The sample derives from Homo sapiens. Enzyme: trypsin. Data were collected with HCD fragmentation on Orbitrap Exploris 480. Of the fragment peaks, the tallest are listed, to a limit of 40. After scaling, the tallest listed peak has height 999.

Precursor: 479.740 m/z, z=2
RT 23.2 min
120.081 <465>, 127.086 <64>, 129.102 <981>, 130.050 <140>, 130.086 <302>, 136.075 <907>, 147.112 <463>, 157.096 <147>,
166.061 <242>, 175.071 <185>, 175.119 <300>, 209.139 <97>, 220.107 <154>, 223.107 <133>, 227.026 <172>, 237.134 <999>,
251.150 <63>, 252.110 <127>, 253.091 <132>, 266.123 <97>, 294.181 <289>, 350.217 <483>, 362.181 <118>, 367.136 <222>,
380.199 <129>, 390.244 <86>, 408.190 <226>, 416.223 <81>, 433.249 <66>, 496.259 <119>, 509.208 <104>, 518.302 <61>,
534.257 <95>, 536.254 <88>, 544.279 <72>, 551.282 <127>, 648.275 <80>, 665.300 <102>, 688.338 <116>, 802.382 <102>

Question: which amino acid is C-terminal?
It is lysine (K).

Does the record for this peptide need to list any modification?
Yes. On the peptide: carbamylation on the N-terminus.

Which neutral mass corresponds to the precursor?
That works out to 957.465 Da: (m/z − 1.00728) × 2.

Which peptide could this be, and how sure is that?
[Carbamyl]-LNHQEFK
Estimated confidence: 0.90

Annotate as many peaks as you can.
147.112	y1
294.181	y2
551.282	y4
688.338	y5
802.382	y6
157.096	b1
536.254	b4
665.300	b5
130.086	y1-NH3
534.257	y4-NH3
648.275	b5-NH3
129.102	a1
380.199	a3
509.208	internal-NHQE
120.081	Imm-F

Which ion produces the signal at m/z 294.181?
What appears at m/z 294.181 is y2, namely the last 2 residues (FK), charge 1+.

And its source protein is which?
Spectrin alpha chain, non-erythrocytic 1 (SPTAN1, Q13813), residues 2343 to 2349.

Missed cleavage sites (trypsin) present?
Zero missed sites.

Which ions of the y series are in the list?
y1, y2, y4, y5 and y6.